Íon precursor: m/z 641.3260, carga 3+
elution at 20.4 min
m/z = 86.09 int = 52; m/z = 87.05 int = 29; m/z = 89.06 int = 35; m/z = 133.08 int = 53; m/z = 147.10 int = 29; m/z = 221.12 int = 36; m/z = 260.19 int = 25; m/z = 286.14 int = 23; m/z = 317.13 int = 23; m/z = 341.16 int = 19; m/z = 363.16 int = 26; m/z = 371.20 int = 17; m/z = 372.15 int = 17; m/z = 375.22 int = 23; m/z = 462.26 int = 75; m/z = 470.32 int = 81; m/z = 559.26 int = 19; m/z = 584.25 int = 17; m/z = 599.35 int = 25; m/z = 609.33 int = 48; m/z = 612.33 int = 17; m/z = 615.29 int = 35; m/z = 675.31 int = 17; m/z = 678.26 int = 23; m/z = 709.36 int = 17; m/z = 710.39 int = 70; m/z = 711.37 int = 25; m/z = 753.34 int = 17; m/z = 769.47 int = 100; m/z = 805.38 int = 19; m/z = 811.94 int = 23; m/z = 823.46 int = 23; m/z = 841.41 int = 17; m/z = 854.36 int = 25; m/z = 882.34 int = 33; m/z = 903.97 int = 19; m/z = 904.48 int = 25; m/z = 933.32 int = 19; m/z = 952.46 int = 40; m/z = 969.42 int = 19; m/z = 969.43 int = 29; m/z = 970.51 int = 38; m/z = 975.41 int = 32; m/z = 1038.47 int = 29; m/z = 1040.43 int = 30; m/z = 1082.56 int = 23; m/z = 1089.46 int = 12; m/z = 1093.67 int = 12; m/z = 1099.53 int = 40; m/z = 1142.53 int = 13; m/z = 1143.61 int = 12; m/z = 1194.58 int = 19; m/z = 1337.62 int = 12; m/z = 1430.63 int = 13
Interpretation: NE(cam)AIKDLEEITFSSLR, 0.40 or (cam)-NEAIKDLEEITFSSLR, 0.25
Neutral mass: 1920.956 Da
Fragment assignments (top candidate):
462.26 → y4
609.33 → y5
710.39 → y6
823.46 → y7
904.48 → y15^2+
372.15 → b3
841.41 → b7
970.51 → b8
1099.53 → b9
952.46 → b8-H2O
1194.58 → b10-H2O
371.20 → internal-E(cam)AI

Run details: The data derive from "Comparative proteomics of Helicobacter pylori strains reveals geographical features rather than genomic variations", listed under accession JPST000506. Sample conditions: organism: Helicobacter pylori. Digestion: trypsin.